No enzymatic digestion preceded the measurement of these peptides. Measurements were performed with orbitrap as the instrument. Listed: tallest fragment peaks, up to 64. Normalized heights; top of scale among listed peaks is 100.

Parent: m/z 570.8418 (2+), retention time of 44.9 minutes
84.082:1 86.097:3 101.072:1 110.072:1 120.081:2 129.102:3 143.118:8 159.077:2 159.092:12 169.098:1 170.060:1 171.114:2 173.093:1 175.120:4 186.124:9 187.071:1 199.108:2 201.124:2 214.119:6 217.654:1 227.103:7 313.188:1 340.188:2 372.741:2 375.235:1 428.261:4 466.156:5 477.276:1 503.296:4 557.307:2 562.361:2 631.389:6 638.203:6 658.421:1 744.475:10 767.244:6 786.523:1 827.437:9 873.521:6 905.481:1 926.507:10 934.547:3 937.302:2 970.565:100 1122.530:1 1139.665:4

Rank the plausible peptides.
AVPELKQISR
Posterior probability: 0.99

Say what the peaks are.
{"970.565": "y8", "744.475": "y6", "143.118": "a2", "227.103": "internal-PE", "631.389": "y5", "873.521": "y7", "175.120": "y1", "428.261": "y7-18^2+", "503.296": "y4", "86.097": "imm. L/I", "171.114": "b2", "199.108": "internal-PE-28", "201.124": "internal-IS", "340.188": "internal-PEL", "372.741": "y6^2+", "477.276": "y8-17^2+", "84.082": "imm. K-17", "101.072": "imm. Q", "375.235": "y3"}